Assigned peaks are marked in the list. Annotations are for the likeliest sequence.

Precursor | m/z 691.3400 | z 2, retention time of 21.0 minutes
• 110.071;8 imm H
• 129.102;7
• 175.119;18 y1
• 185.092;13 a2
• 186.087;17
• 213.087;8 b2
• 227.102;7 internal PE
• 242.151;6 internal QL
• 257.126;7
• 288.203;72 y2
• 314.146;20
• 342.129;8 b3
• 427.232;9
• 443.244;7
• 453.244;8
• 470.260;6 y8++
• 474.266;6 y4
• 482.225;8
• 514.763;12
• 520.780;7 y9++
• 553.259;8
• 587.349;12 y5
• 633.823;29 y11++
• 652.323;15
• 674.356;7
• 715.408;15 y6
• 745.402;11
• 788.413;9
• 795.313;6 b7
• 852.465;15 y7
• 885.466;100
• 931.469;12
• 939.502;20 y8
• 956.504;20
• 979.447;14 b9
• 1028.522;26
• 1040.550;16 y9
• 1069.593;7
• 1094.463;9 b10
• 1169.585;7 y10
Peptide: DPETSHQLADLR (confidence 99%)
Modifications: none | Formula: C57H92N18O22 | Calculated mass: 1380.6634 Da | Share of listed intensity explained: 49% | Backbone bonds with an ion: 11 of 11 | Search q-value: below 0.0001 | Source protein: Serine hydroxymethyltransferase, mitochondrial (SHMT2, Q3SZ20) | Protein positions: 475-486 | Precursor neutral mass: 1380.665 Da | Order not shown by the fragments: none
Probably co-isolated: GQQLAPPTADAVSK (2+), giving 186.087 is b2 | 314.146 is b3 | 427.232 is b4 | 788.413 is y8 | 885.466 is y9 | 956.504 is y10 | 1069.593 is y11

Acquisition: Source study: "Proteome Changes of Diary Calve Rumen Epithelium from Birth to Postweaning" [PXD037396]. The biological material was derived from Bos taurus. The study follows how the rumen epithelium of dairy calves changes in protein make-up from birth to after weaning. Male Holstein calves were sampled at day 0, 30, 60 and 90 of age, five per age. Their rumen epithelium was profiled by label-free shotgun proteomics. Recorded for this sample: strain: Holstein; material: rumen epithelium. Protease for the digest: trypsin. Spectra from Q Exactive HF, fragmentation method HCD.